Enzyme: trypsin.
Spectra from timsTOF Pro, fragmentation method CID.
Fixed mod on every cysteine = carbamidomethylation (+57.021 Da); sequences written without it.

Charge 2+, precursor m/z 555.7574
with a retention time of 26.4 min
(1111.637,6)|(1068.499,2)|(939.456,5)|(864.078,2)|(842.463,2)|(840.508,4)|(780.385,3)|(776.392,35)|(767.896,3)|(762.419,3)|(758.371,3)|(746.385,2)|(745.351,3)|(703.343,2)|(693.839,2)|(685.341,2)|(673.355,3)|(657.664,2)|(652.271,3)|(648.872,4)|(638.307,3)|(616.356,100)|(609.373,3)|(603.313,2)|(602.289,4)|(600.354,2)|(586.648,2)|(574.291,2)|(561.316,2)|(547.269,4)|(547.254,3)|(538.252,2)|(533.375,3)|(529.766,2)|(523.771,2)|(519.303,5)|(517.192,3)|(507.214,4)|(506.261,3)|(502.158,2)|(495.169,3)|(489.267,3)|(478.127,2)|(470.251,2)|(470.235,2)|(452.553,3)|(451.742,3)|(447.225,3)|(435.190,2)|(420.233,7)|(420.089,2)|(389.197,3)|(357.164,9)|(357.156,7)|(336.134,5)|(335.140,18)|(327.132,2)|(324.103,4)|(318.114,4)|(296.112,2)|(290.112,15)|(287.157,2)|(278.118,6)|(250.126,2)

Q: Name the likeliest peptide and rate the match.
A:
- GNYCPVCLK (prob. 99%)

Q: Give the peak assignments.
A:
| m/z | ion |
|---|---|
| 420.233 | y3 |
| 519.303 | y4 |
| 616.356 | y5 |
| 776.392 | y6 |
| 939.456 | y7 |
| 470.235 | y7++ |
| 335.140 | b3 |
| 495.169 | b4 |
| 318.114 | b3-NH3 |
| 547.254 | parent-NH3++ |
| 278.118 | internal-NY |
| 296.112 | internal-YC-CO |
| 324.103 | internal-YC |
| 357.164 | internal-CPV |
| 470.251 | internal-PVCL |

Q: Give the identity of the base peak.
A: m/z 616.356 represents y5, namely the last 5 residues (PVCLK), charge 1+.

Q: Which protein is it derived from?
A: (thale cress) hypothetical protein (AT9943_LOCUS13397, A0A7G2EWN5), residues 291 to 299; the same sequence is also encoded elsewhere (other genes: 10).

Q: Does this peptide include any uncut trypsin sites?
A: No missed sites.

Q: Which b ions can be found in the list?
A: b3 and b4.